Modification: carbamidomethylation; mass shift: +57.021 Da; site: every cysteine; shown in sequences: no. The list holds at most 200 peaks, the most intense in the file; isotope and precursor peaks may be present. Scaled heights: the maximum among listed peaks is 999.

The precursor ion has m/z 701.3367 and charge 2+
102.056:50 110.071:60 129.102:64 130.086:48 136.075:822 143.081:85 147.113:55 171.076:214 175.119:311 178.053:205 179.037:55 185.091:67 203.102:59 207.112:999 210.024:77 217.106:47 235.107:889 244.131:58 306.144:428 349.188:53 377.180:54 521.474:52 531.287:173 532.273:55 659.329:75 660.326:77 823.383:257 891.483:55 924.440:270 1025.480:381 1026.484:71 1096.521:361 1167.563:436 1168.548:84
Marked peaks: 175.119 -> y(1) | 532.273 -> y(4) | 660.326 -> y(5) | 823.383 -> y(6) | 924.440 -> y(7) | 1025.480 -> y(8) | 1096.521 -> y(9) | 1167.563 -> y(10) | 235.107 -> b(2) | 306.144 -> b(3) | 377.180 -> b(4) | 207.112 -> a(2) | 349.188 -> a(4) | 143.081 -> internal-AA | 185.091 -> internal-TT-18 | 203.102 -> internal-TT | 244.131 -> internal-AAT | 102.056 -> imm E | 136.075 -> imm Y | 1026.484 -> y(8)+i
Plausible peptides:
1) AYAATTYQELDR [99%]
Chemical formula: C61H92N16O22
Precursor error: +1.2 ppm
Intensity explained: 82%
Bond coverage: 8 of 11
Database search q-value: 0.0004
Measured neutral mass: 1400.659 Da
Residues whose order the peaks leave open: A1-Y2, E9-D11

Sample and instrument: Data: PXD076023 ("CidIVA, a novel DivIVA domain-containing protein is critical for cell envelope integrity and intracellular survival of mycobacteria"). The sample: organism: Mycobacterium smegmatis; material: cell lysate immunoprecipitate; treatment: anti-FLAG pull-down; time: 12 h growth. Digestion of the proteins employed trypsin. These are HCD spectra acquired on orbitrap.